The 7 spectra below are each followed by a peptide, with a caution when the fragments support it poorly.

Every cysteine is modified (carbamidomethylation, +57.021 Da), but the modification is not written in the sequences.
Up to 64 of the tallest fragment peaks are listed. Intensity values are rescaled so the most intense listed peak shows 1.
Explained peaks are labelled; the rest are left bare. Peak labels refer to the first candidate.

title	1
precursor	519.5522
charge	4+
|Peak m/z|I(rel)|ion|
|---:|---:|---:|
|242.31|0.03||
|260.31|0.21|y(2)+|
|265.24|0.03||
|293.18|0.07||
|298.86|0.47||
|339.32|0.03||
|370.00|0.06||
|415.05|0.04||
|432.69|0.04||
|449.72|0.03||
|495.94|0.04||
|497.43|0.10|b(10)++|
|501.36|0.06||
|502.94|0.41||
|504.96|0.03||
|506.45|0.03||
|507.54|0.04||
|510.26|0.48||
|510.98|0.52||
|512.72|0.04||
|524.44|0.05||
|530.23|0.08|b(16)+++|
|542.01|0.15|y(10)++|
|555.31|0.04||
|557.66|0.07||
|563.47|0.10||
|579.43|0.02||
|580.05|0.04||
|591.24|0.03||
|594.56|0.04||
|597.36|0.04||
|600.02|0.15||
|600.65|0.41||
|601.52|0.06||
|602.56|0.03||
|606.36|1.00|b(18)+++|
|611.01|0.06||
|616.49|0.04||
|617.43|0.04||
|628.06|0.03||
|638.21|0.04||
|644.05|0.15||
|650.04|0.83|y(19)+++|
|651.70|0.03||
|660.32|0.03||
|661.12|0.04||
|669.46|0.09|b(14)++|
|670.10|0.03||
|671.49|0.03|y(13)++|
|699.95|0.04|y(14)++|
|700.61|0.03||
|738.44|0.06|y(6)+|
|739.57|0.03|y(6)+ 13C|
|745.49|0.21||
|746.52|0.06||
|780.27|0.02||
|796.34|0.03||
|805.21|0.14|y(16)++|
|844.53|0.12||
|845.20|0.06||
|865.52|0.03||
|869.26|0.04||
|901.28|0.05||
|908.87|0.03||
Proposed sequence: KPIKPLGSGDTGSVHLVELK [confident, 99%]
Theoretical neutral mass: 2074.1786 Da; Bond coverage: 8 of 19; Cleavage: one end was not made by the enzyme

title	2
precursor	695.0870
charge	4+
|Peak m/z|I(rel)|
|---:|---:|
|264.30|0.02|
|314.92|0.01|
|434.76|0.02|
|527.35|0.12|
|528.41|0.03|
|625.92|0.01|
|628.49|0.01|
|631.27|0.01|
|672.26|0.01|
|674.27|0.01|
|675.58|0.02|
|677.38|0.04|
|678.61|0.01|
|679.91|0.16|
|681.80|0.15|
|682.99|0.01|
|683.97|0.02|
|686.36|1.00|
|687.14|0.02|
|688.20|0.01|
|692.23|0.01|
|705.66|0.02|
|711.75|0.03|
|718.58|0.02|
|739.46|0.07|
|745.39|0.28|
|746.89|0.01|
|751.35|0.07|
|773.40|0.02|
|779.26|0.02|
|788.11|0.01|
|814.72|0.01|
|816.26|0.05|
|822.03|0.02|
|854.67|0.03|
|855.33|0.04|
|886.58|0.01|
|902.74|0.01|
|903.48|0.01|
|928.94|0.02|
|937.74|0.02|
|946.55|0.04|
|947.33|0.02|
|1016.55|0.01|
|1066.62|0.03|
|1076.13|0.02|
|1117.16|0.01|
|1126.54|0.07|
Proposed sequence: no peptide assigned

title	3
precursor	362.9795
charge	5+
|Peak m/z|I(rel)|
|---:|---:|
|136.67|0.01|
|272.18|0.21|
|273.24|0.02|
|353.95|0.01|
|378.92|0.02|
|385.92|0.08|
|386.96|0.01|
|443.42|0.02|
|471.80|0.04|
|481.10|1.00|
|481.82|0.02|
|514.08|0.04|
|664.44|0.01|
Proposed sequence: no reliable match

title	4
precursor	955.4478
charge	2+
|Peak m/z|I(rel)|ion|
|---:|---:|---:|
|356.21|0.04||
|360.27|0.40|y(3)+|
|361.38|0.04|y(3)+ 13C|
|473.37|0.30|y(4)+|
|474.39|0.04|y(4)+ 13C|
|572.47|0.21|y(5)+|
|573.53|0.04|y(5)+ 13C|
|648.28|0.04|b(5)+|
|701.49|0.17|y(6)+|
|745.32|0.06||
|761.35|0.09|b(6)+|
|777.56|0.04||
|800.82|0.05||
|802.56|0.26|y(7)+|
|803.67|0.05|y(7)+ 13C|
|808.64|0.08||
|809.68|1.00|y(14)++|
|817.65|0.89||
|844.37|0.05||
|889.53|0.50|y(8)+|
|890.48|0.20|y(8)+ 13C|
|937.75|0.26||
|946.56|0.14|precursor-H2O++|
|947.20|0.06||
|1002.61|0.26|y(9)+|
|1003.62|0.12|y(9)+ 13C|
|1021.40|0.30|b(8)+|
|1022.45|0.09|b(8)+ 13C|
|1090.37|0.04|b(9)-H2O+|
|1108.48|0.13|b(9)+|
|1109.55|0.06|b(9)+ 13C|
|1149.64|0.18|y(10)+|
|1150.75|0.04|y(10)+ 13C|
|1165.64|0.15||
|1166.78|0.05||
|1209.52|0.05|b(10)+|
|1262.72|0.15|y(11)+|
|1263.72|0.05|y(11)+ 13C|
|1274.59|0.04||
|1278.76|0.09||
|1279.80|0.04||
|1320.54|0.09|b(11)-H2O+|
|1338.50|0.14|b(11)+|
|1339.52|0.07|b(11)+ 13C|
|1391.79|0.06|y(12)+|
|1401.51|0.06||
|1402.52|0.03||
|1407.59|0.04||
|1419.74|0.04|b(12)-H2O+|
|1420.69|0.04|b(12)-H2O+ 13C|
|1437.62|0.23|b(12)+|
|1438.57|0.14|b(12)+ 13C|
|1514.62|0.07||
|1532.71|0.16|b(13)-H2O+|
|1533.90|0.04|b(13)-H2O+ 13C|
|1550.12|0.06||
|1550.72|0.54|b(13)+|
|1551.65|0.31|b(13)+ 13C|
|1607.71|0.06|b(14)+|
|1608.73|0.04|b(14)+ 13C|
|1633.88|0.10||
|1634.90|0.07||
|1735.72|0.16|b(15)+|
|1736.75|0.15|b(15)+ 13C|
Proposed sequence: M(diox)EPEELM(ox)LSTEVIGQR [likely, 80%]

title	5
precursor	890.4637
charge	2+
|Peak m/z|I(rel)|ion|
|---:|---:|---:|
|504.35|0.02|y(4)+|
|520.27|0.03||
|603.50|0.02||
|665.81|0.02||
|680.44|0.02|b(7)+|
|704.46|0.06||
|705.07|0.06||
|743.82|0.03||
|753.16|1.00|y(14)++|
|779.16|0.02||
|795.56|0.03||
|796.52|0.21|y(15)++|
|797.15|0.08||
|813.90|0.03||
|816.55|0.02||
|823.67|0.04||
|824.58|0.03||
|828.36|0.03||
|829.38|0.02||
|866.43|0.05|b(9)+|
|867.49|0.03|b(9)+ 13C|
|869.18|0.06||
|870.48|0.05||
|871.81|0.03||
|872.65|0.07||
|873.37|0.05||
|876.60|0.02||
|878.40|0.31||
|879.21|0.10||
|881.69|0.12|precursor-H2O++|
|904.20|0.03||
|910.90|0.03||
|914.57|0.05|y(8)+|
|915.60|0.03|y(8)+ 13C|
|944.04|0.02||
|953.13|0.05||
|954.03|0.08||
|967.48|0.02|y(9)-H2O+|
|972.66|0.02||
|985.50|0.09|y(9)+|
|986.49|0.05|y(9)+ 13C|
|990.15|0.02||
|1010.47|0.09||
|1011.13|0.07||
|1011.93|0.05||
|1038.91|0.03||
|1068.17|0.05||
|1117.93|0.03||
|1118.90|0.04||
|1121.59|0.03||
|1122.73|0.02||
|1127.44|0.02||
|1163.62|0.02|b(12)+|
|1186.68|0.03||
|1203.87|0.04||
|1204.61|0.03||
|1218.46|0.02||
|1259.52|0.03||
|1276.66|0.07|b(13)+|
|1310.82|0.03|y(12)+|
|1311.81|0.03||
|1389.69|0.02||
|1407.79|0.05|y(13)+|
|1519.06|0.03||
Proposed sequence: GMSPPPLDAPLSIIEKD [confident, 99%]
Theoretical neutral mass: 1778.9124 Da; Bond coverage: 9 of 16; Cleavage: one end was not made by the enzyme

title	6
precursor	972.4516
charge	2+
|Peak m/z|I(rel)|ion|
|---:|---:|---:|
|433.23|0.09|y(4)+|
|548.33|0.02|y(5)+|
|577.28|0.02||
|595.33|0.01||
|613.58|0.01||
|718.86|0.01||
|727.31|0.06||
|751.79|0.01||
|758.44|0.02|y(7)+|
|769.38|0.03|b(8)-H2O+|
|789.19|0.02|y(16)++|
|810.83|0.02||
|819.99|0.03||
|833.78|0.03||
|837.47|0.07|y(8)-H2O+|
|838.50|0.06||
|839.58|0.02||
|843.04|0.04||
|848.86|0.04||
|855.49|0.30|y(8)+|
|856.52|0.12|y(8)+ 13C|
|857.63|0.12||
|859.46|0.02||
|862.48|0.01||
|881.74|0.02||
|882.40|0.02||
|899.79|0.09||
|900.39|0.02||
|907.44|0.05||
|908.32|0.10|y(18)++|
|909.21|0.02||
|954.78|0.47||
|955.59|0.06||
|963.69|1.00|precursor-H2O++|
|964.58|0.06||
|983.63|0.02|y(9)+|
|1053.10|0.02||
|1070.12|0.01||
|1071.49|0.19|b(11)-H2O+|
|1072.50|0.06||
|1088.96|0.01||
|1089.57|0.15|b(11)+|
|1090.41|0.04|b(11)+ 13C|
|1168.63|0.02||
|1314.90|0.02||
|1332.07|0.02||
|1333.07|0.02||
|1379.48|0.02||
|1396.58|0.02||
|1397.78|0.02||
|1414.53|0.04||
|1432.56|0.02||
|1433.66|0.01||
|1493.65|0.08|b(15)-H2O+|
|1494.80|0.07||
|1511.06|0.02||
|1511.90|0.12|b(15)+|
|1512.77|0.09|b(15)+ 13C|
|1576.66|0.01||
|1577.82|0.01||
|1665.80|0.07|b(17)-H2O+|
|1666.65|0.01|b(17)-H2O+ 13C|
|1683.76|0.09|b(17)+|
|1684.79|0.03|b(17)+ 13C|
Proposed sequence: ETHGSTSSSSKPPLDGN(deam)NK [probable, 90%]; or ETHGSTSSSSKPPLDGNN(deam)K [unlikely, 10%]
Positional isomers that this scan does not fully resolve.
Theoretical neutral mass: 1942.8868 Da; Bond coverage: 8 of 18

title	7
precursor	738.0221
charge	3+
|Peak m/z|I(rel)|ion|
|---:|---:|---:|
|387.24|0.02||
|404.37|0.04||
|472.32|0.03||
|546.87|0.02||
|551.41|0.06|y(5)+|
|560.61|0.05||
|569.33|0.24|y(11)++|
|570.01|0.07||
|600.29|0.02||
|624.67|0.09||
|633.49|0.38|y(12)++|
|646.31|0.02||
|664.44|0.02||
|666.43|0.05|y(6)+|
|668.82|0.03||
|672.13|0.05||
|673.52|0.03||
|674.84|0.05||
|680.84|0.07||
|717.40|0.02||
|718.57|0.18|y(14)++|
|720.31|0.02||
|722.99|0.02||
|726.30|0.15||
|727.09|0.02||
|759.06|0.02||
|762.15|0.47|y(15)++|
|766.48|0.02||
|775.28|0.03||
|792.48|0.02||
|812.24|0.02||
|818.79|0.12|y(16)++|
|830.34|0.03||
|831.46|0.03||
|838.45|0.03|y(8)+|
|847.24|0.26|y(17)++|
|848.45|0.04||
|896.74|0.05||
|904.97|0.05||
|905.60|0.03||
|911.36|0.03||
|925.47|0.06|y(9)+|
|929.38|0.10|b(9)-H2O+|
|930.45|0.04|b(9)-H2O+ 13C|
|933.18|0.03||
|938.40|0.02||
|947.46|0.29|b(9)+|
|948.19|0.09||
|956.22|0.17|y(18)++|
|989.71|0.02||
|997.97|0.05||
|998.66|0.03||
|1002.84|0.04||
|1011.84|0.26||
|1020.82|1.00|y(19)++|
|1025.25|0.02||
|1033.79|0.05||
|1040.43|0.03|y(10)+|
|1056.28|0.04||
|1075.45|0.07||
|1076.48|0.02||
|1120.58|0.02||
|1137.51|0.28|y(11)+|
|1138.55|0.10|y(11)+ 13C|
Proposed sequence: TAEW(diox)GLSAVKPDSGDDGISFK [probable, 90%]
Theoretical neutral mass: 2211.0332 Da; Bond coverage: 13 of 20

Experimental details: Sample source (organism): Arabidopsis thaliana. Recombinant protein incubated with ATP, separated by SDS-PAGE, in-gel tryptic digestion, LC-MS/MS on an LTQ Orbitrap. Enzyme: trypsin. The instrument used was LTQ Orbitrap. Fragment m/z values are accurate only to about 0.5.